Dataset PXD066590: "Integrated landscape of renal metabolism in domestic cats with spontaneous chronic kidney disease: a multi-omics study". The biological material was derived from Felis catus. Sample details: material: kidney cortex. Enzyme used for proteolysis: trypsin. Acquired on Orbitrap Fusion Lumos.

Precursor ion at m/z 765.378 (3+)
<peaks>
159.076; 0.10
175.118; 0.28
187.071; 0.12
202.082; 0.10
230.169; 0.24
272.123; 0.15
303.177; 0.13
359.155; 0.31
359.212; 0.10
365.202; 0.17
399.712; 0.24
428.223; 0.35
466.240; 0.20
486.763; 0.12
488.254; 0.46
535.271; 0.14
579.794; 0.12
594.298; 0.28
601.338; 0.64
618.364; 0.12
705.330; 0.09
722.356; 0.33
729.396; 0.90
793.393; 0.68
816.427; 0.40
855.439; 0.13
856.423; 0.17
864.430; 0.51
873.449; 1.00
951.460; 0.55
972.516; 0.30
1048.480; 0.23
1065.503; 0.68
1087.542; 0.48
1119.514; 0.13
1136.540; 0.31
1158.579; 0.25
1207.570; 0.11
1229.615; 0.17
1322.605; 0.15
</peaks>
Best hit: [+229.1629]-EELQSGVDAANSAAQQYQR
Estimated confidence: 99%
Modified residues: a TMT 6/10/11-plex tag on the N-terminus
Backbone bonds with an ion: 18 of 18
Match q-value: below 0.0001
Protein's organism: Felis catus
Observed mass: 2293.112 Da
Annotation:
internal-SA	159.076
y(1)	175.118
internal-DA	187.071
internal-NS	202.082
tag ion	230.169
internal-GVD	272.123
y(2)	303.177
internal-SGVD	359.155
b(1)	359.212
y(3)	466.240
b(2)	488.254
y(4)	594.298
b(3)	601.338
y(5)-NH3	705.330
y(5)	722.356
b(4)	729.396
y(6)	793.393
b(5)	816.427
b(6)-H2O	855.439
b(6)-NH3	856.423
y(7)	864.430
b(6)	873.449
y(8)	951.460
b(7)	972.516
y(9)-NH3	1048.480
y(9)	1065.503
b(8)	1087.542
y(10)-NH3	1119.514
y(10)	1136.540
b(9)	1158.579
y(11)	1207.570
b(10)	1229.615
y(12)	1322.605